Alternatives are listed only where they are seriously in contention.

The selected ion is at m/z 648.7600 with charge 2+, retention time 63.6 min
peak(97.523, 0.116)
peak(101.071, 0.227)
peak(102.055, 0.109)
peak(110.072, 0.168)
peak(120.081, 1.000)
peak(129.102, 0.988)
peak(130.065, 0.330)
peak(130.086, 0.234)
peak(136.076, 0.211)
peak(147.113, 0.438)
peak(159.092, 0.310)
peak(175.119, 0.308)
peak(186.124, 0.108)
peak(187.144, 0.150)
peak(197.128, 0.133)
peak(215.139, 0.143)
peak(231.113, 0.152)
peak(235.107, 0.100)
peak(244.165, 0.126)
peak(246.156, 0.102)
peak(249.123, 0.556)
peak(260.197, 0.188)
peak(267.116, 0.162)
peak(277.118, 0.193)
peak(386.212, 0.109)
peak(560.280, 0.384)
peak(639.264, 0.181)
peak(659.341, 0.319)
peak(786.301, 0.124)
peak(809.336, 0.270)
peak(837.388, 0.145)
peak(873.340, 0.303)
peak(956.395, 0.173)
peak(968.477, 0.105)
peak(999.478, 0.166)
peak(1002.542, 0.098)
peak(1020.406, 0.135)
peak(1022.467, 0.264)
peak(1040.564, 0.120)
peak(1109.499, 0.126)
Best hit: EFFSM[Oxidation]SM[Oxidation]EEK
Conf.: 99%
Modified residues: oxidation on M5 and oxidation on M7; Formula: C55H81N11O21S2; Matched intensity: 47%; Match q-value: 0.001; Neutral mass: 1295.505 Da; Stretches of unproven order: E1-F2, S6-E9
Marked peaks:
102.06 a1
120.08 imm F
129.10 y1-H2O
130.09 y1-NH3
147.11 y1
249.12 a2
277.12 b2
639.26 y5
786.30 y6
809.34 y7-CH4SO
873.34 y7
1020.41 y8

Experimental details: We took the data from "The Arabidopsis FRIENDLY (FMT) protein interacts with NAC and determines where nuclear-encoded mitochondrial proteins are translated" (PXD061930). The sample was obtained from Arabidopsis thaliana. Recorded for this sample: material: seedlings; time: 8 days growth, 6 h biotin labelling; medium: liquid medium; extract: streptavidin-purified biotinylated proteins, on-bead trypsin digest. Peptides were produced with trypsin as the protease. The instrument used was Q Exactive Plus.